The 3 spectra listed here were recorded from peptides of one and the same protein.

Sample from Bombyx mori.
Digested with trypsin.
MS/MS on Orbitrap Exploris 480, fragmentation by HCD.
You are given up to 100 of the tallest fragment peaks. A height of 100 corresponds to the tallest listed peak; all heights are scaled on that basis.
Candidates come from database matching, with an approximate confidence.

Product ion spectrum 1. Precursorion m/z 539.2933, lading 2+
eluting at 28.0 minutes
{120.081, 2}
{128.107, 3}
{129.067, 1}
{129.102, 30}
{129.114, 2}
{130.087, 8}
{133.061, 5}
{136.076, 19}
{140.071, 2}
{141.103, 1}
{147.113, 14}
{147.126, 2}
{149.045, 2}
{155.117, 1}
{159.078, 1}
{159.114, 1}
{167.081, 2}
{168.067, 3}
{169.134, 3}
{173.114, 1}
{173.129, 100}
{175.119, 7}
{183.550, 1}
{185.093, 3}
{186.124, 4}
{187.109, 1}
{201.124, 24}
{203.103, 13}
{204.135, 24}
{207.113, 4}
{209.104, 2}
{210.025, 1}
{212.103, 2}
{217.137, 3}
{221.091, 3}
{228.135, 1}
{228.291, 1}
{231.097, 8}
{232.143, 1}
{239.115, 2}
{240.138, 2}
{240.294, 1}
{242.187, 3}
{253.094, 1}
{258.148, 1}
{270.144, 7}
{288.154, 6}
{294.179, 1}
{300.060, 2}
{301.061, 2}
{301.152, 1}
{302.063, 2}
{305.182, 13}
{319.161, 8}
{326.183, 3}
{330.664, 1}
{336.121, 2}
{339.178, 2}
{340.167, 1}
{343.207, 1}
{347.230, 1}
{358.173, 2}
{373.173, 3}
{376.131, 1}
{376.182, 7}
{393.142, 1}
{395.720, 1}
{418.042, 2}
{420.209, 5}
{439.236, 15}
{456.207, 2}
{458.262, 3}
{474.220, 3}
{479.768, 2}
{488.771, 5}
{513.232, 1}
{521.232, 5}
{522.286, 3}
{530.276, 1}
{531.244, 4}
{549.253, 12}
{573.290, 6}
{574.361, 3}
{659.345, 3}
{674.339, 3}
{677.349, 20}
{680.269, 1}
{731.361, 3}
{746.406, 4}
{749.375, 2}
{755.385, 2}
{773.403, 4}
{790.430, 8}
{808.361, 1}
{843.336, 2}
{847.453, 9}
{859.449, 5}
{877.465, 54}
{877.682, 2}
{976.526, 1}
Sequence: TVSLKEDTGK (prob. 99%)
Annotation: 147.113 y1, 204.135 y2, 305.182 y3, 420.209 y4, 549.253 y5, 677.349 y6, 339.178 y6 2+, 790.430 y7, 395.720 y7 2+, 877.465 y8, 439.236 y8 2+, 976.526 y9, 488.771 y9 2+, 201.124 b2, 288.154 b3, 773.403 b7, 129.102 y1-H2O, 130.087 y1-NH3, 186.124 y2-H2O, 187.109 y2-NH3, 531.244 y5-H2O, 330.664 y6-NH3 2+, 859.449 y8-H2O, 479.768 y9-H2O 2+, 270.144 b3-H2O, 173.129 a2, 159.078 internal TG, 242.187 internal LK, 373.173 internal KED, 458.262 internal SLKE, 474.220 internal KEDT

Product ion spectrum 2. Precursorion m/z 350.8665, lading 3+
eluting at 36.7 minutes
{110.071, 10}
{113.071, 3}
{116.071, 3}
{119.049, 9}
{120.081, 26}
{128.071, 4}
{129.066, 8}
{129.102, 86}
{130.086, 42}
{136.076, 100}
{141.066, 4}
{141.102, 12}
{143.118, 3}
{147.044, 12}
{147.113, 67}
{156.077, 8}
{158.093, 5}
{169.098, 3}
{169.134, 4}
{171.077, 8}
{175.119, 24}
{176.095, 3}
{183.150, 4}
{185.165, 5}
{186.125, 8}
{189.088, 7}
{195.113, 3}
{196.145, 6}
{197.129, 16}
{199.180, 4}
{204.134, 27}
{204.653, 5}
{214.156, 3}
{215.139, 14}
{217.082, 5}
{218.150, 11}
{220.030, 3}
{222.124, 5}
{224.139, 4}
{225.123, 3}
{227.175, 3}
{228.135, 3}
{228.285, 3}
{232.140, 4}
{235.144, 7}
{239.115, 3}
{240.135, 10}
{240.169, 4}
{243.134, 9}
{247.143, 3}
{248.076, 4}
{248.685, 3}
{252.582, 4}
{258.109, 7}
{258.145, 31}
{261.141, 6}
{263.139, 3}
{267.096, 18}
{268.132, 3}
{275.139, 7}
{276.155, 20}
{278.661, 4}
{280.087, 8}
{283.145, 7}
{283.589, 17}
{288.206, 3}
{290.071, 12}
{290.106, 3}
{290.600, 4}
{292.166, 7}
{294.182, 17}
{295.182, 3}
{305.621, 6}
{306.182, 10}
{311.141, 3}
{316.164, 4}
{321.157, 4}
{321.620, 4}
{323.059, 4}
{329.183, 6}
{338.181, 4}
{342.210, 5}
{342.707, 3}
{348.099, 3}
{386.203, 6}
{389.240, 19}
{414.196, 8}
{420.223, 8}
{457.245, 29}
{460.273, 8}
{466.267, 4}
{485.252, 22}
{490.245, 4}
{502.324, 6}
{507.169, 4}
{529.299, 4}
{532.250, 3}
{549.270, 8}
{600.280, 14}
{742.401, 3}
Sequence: YKQELLEK (prob. 99%)
Annotation: 147.113 y1, 276.155 y2, 389.240 y3, 502.324 y4, 292.166 b2, 420.223 b3, 549.270 b4, 275.139 b4 2+, 129.102 y1-H2O, 130.086 y1-NH3, 258.145 y2-H2O, 742.401 y6-NH3, 386.203 internal KQE, 136.076 immonium Y

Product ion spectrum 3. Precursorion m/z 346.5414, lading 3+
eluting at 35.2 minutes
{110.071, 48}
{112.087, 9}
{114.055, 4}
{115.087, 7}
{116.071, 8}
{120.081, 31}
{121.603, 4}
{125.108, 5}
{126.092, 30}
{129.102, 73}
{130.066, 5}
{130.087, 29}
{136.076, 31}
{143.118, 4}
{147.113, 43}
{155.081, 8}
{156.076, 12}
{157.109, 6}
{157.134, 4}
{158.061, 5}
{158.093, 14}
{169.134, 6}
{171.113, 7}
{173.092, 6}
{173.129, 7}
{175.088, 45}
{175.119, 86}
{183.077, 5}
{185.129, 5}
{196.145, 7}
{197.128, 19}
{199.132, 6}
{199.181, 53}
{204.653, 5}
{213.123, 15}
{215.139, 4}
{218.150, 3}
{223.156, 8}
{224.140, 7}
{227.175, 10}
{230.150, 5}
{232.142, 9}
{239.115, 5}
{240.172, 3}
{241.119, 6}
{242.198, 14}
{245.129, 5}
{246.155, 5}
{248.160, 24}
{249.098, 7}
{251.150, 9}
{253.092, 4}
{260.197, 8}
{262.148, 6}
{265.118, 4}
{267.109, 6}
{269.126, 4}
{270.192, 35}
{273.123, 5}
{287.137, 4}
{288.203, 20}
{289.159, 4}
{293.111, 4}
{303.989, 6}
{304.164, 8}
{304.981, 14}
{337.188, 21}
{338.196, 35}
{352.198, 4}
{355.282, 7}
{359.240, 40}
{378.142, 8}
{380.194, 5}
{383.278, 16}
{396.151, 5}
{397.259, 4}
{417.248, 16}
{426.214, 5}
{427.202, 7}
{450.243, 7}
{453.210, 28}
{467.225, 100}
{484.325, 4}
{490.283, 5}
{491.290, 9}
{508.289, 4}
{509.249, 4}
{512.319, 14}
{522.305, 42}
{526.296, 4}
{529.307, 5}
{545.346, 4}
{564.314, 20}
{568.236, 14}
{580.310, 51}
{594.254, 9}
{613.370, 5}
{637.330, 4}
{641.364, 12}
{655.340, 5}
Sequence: RLLEEHLK (prob. 99%)
Annotation: 147.113 y1, 260.197 y2, 397.259 y3, 199.132 y3 2+, 526.296 y4, 655.340 y5, 270.192 b2, 383.278 b3, 512.319 b4, 641.364 b5, 129.102 y1-H2O, 130.087 y1-NH3, 508.289 y4-H2O, 637.330 y5-H2O, 242.198 a2, 355.282 a3, 484.325 a4, 613.370 a5, 110.071 immonium H, 112.087 immonium R-NH3

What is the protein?
Probable glutamine--tRNA ligase (A0A8R2R210).

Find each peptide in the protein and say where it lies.
YKQELLEK (133-140), RLLEEHLK (258-265), TVSLKEDTGK (771-780).

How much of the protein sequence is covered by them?
Covered: 26 of 780 residues = 3%.